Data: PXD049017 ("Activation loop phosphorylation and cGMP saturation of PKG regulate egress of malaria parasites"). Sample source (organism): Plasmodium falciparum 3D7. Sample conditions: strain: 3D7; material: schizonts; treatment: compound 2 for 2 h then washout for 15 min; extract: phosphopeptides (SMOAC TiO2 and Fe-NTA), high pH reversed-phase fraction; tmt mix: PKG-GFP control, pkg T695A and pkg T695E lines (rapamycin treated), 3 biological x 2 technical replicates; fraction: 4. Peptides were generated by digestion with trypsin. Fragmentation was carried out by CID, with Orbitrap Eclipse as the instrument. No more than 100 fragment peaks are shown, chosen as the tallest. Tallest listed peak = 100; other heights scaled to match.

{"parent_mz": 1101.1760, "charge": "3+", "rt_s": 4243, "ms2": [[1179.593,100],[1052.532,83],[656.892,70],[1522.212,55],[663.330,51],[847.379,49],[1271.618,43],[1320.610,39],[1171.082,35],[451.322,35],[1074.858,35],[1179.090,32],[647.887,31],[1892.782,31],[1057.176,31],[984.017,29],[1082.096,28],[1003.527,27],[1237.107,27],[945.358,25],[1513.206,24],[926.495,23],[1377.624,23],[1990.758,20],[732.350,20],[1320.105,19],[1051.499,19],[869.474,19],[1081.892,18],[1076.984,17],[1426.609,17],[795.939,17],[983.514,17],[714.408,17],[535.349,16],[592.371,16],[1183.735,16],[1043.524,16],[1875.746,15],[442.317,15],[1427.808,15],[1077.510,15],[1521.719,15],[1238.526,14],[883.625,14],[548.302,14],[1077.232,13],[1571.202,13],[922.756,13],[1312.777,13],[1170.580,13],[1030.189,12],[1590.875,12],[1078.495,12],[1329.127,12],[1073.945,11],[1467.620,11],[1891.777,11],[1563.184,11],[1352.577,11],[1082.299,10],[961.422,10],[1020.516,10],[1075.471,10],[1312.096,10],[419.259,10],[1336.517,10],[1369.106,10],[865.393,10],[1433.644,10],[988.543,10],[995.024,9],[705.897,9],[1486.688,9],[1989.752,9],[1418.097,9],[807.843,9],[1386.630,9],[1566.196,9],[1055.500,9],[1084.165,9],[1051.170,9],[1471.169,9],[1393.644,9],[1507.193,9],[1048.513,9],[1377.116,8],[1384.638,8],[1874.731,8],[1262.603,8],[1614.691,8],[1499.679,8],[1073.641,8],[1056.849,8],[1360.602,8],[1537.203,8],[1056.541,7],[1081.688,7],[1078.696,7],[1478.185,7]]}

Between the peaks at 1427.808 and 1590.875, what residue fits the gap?
The gap comes to 163.067. The residue that fits is tyrosine (Y), residue mass 163.063.

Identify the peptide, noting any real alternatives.
(tmtpro)-NEDS(ph)DNNYNNFYDENGEK(tmtpro)K(tmtpro)
Posterior probability: 0.99
Other candidates: none close

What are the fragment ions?
419.259 -> b_1; 442.317 -> y_2^2; 451.322 -> y_1; 535.349 -> y_4^2; 548.302 -> b_2; 592.371 -> y_5^2; 647.887 -> y_6-H2O^2; 656.892 -> y_6^2; 663.330 -> b_3; 705.897 -> y_7-NH3^2; 714.408 -> y_7^2; 732.350 -> b_4-H3PO4; 795.939 -> y_8^2; 847.379 -> b_5-H3PO4; 869.474 -> y_9^2; 883.625 -> y_2; 926.495 -> y_10^2; 945.358 -> b_5; 961.422 -> b_6-H3PO4; 983.514 -> y_11^2; 984.017 -> y_11^2 iso1; 1056.541 -> y_12-NH3^2; 1075.471 -> b_7-H3PO4; 1170.580 -> y_14-NH3^2; 1171.082 -> y_14-NH3^2 iso1; 1179.090 -> y_14^2; 1183.735 -> y_5; 1238.526 -> b_8-H3PO4; 1312.777 -> y_6; 1320.105 -> y_16^2; 1320.610 -> y_16^2 iso1; 1336.517 -> b_8; 1352.577 -> b_9-H3PO4; 1369.106 -> y_17-NH3^2; 1377.116 -> b_18-H3PO4^2; 1377.624 -> y_17^2; 1427.808 -> y_7; 1590.875 -> y_8; 1874.731 -> b_12; 1875.746 -> b_12 iso1; 1891.777 -> b_13-H3PO4; 1989.752 -> b_13; 1990.758 -> b_13 iso1

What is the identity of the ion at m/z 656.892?
The m/z 656.892 peak is y_6^2, meaning the last 6 residues (ENGEKK), charge 2+.